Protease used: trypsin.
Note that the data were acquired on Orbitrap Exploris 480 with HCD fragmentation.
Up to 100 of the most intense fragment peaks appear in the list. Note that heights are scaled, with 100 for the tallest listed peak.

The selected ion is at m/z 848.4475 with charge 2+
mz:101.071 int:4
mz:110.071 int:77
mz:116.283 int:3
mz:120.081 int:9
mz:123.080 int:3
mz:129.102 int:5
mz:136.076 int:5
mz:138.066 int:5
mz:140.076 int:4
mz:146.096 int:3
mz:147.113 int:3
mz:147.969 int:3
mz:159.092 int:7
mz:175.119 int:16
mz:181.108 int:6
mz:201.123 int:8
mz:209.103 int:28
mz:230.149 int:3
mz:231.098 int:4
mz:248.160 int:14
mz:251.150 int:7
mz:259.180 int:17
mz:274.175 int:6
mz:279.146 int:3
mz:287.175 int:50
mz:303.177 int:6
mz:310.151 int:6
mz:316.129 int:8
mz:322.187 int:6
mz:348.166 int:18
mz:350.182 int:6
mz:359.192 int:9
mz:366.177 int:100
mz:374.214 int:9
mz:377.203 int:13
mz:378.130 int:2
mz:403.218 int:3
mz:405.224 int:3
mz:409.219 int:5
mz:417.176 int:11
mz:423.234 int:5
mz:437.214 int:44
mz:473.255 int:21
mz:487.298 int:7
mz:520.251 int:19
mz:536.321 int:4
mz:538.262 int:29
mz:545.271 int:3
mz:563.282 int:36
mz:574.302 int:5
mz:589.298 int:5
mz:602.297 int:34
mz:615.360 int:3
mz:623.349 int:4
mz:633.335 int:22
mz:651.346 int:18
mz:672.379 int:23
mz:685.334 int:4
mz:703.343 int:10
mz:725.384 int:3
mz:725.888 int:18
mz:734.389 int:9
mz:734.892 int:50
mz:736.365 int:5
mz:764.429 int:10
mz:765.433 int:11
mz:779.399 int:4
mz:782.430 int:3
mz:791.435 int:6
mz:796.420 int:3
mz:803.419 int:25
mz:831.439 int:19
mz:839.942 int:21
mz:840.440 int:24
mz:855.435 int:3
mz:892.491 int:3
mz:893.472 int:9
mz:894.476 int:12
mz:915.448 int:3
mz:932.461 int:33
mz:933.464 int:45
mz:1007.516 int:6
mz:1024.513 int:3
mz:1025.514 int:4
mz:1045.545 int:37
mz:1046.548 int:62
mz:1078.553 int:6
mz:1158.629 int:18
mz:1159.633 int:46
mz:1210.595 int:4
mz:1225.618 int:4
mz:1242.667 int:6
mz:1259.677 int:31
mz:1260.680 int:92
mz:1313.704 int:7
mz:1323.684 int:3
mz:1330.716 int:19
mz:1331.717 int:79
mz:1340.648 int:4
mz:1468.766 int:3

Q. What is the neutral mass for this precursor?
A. It is 1694.880 Da, since (m/z − 1.00728) × 2 gives that value.

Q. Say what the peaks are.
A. 175.12: y1+ +R, 303.18: y2+ +Q, 374.21: y3+ +A, 487.30: y4+ +L, 615.36: y5+ +Q, 672.38: y6+ +G, 803.42: y7+ +M, 932.46: y8+ +E, 1045.55: y9+ +L, 1158.63: y10+ +L, 1259.68: y11+ +T, 1330.72: y12+ +A, 734.39: y13++ +H, 366.18: b3+ +DLH, 437.21: b4+ +A, 538.26: b5+ +T, 651.35: b6+ +L, 764.43: b7+ +L, 893.47: b8+ +E, 1024.51: b9+ +M, 725.38: y13-H2O++, 348.17: b3-H2O+, 520.25: b5-H2O+, 633.34: b6-H2O+, 201.12: a2+, 409.22: a4+, 623.35: a6+, 181.11: int(HA-CO), 209.10: int(HA), 251.15: int(LH), 310.15: int(HAT), 322.19: int(LHA), 423.23: int(LHAT), 101.07: Q immonium, 110.07: H immonium

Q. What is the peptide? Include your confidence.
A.
* DLHATLLEMGQLAQR (very high)

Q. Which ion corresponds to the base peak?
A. m/z 366.177, ion b3+, the first 3 residues (DLH), charge 1+.

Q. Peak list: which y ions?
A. y1, y2, y3, y4, y5, y6, y7, y8, y9, y10, y11, y12 and y13.

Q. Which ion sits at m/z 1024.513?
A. It is b9+ at m/z 1024.513: the first 9 residues (DLHATLLEM), charge 1+.